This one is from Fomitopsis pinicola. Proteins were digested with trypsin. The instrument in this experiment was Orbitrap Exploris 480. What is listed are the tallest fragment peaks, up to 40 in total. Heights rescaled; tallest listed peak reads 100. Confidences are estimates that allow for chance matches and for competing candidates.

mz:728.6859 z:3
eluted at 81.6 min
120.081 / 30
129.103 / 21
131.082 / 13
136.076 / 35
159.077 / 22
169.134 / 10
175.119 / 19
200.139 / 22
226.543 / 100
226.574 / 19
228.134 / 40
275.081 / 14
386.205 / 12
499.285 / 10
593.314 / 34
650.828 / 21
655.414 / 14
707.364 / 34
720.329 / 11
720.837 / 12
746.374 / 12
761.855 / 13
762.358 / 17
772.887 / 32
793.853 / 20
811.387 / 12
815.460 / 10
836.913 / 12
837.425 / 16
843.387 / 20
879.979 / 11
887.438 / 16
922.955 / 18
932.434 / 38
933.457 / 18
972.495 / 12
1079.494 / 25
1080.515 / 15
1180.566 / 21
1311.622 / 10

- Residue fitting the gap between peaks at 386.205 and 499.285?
  The residue matching the gap of 113.080 is leucine or isoleucine (L/I), residue mass 113.084.

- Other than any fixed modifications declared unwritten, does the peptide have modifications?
  Affirmative: oxidation on M7.

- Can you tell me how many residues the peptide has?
  21 residues.

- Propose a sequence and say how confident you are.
  SALNIVM(+15.99)GAMTFGEEGKEGAR (almost certain, 98%)

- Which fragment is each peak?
  120.081 = imm F, 131.082 = a2, 159.077 = b2, 175.119 = y1, 386.205 = b4, 499.285 = b5, 720.329 = y14++, 746.374 = y7, 761.855 = y15-CH4SO++, 762.358 = y15-CH4SO++ 13C, 793.853 = y15++, 811.387 = y16-CH4SO++, 843.387 = y16++, 932.434 = y9, 1079.494 = y10, 1180.566 = y11, 1311.622 = y12

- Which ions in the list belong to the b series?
  b2, b4 and b5.